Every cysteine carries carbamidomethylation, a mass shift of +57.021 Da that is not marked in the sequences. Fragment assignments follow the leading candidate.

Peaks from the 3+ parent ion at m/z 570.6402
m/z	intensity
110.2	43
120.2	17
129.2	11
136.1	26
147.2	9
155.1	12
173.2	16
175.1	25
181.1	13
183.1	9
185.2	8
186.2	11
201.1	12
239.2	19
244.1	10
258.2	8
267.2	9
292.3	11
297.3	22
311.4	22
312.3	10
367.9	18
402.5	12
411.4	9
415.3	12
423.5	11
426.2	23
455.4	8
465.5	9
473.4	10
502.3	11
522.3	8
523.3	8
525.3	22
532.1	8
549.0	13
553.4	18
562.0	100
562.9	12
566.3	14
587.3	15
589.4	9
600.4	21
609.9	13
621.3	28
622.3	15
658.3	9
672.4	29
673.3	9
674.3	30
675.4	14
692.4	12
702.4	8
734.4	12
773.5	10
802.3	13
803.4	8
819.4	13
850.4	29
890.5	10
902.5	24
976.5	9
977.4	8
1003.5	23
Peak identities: y1 +R (175.1) | y5 (587.3) | y6 +S (674.3) | y7 +Q (802.3) | y9 +SS (976.5) | b4 (522.3) | b5 +V (621.3) | b5^2 (311.4) | b6 +I (734.4) | b6^2 (367.9) | b7^2 +S (411.4) | b10^2 +SQS (562.0) | H immonium (110.2) | b5 iso1 (622.3) | y6 iso1 (675.4) | y7 iso1 (803.4)
Leading candidate: HRDLVISSQSGNQLR [99%]
PTMs: none
Calculated mass: 1708.8969 Da
Matched intensity: 36%
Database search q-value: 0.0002
Measured neutral mass: 1708.899 Da
Stretches of unproven order: H1-L4, G11-L14

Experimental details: The sample was taken from Salmonella phage SPN3US. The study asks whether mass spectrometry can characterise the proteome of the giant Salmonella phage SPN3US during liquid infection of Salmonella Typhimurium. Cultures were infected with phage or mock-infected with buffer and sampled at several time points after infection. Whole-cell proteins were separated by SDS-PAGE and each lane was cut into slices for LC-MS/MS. Sample conditions: material: cells; medium: M9CA medium with glucose. Digestion: trypsin. What were the spectra measured on? Orbitrap Fusion Lumos. The fragment scans are low resolution (about ±0.5 m/z).